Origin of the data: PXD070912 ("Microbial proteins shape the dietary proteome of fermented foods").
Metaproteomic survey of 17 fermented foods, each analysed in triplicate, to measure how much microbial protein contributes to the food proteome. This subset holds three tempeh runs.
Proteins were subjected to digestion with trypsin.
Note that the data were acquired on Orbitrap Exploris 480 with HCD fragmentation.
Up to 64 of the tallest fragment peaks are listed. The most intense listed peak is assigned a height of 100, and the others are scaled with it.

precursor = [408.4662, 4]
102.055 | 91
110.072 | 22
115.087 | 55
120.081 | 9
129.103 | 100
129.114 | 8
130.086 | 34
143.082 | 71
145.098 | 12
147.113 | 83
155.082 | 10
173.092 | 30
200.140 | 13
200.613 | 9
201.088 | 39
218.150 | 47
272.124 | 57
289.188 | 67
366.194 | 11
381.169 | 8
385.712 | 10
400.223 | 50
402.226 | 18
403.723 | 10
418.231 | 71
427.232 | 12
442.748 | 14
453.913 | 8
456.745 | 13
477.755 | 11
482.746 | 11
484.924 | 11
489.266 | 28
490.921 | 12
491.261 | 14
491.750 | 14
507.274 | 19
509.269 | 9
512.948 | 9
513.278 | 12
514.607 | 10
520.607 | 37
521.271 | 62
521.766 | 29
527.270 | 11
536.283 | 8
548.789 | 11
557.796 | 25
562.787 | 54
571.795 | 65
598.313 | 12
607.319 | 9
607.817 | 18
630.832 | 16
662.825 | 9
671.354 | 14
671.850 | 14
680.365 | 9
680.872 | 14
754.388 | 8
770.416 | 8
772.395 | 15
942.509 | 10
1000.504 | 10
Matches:
1) AAEVKDRAAETAEAAK (prob. 99%)
Elemental formula: C67H115N21O26
Error: +2.1 ppm
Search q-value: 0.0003
Order not fixed by the main ion series: K5-D6
Annotation:
129.10	y1-H2O
102.06	imm. E
147.11	y1
418.23	y4
143.08	b2
289.19	y3
571.80	b11^2
521.27	b10^2
272.12	b3
115.09	a2
562.79	b11-H2O^2
400.22	y4-H2O
218.15	y2
201.09	AE internal
520.61	y15^3
130.09	y1-NH3
173.09	TA internal
489.27	y5
630.83	y12^2
772.40	y8-H2O
680.87	y13^2 isotope
671.85	y13-NH3^2
671.35	y13-H2O^2
200.14	y2-H2O
456.75	b9^2
145.10	y3^2
598.31	b12-H2O^2
155.08	TA-H2O internal
1000.50	y10-NH3
385.71	b7^2
200.61	y4-H2O^2
509.27	y10^2
680.37	y13^2
662.83	b13-H2O^2
607.32	b12^2
770.42	b7
453.91	y13^3
129.11	imm. R